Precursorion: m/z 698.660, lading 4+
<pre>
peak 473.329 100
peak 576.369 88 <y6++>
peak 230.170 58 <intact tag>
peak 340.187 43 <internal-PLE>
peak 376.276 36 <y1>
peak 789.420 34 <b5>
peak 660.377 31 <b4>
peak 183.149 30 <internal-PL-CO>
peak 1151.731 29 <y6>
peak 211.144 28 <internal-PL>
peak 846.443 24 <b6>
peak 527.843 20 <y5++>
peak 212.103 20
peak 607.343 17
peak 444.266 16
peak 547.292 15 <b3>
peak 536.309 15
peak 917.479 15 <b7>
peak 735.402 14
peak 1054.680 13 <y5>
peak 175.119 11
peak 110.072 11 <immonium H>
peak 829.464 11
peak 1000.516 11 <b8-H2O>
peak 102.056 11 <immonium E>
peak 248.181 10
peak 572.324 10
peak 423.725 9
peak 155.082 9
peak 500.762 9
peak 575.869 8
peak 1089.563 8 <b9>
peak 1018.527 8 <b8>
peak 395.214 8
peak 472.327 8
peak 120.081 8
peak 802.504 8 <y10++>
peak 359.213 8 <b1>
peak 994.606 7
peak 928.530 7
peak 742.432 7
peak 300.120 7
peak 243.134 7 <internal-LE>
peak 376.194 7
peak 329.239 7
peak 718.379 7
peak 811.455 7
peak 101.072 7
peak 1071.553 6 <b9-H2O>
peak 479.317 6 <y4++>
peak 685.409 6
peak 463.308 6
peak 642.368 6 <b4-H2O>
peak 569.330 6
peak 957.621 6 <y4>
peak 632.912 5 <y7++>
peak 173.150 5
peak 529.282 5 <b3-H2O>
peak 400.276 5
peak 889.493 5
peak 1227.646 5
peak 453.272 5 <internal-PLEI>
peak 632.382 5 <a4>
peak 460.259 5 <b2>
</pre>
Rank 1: [TMT6plex]-ETSLEGATAVPLEIPPSHK[TMT6plex]K[TMT6plex], high, 99%
Formula: C117[13C]12H214N27[15N]3O37
Species: Mus musculus
Precursor neutral mass: 2790.611 Da
Stretches of unproven order: P11-E13, S17-K19

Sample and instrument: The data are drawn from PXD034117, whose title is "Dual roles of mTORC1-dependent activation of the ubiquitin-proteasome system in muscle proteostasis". Sampled organism(s): Mus musculus. Sample conditions: material: skeletal muscle. Proteins were digested with trypsin. Acquisition instrument: Q Exactive HF.